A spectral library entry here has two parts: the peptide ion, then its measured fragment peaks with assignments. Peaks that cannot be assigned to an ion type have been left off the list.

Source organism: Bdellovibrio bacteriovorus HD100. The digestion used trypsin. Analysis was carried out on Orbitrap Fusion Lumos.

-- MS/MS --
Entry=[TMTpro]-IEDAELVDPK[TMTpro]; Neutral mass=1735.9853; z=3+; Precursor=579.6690
| m/z | abundance (%) | label |
| ----- | ----- | ----- |
| 274.690 | 28 | y2 2+ |
| 305.214 | 100 | tag ion |
| 418.298 | 20 | b1 |
| 451.321 | 60 | y1 |
| 548.372 | 57 | y2 |
| 662.367 | 17 | b3 |
| 663.397 | 13 | y3 |
| 862.445 | 56 | b5 |
| 975.538 | 23 | b6 |
Probability correct: 0.99

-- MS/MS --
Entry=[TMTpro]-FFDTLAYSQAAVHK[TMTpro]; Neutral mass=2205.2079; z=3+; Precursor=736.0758
| m/z | abundance (%) | label |
| ----- | ----- | ----- |
| 136.075 | 29 | immonium Y |
| 216.097 | 8 | int SQ |
| 287.134 | 6 | int SQA |
| 294.693 | 45 | y2 2+ |
| 305.214 | 16 | tag ion |
| 344.226 | 13 | y3 2+ |
| 379.160 | 5 | int YSQ |
| 379.745 | 6 | y4 2+ |
| 415.264 | 11 | y5 2+ |
| 451.319 | 83 | y1 |
| 452.282 | 13 | b1 |
| 570.370 | 5 | y2-H2O |
| 588.378 | 100 | y2 |
| 599.353 | 9 | b2 |
| 687.446 | 31 | y3 |
| 714.378 | 29 | b3 |
| 758.484 | 27 | y4 |
| 797.412 | 16 | b4-H2O |
| 815.425 | 62 | b4 |
| 829.521 | 22 | y5 |
| 900.513 | 7 | a5 |
| 910.493 | 6 | b5-H2O |
| 928.504 | 43 | b5 |
| 940.559 | 6 | y6-NH3 |
| 957.586 | 5 | y6 |
| 999.545 | 92 | b6 |
| 1044.609 | 16 | y7 |
| 1134.612 | 5 | a7 |
| 1162.609 | 23 | b7 |
| 1207.676 | 11 | y8 |
| 1231.623 | 9 | b8-H2O |
| 1249.644 | 12 | b8 |
| 1278.716 | 8 | y9 |
| 1448.733 | 7 | b10 |
| 1519.762 | 8 | b11 |
Probability correct: 0.99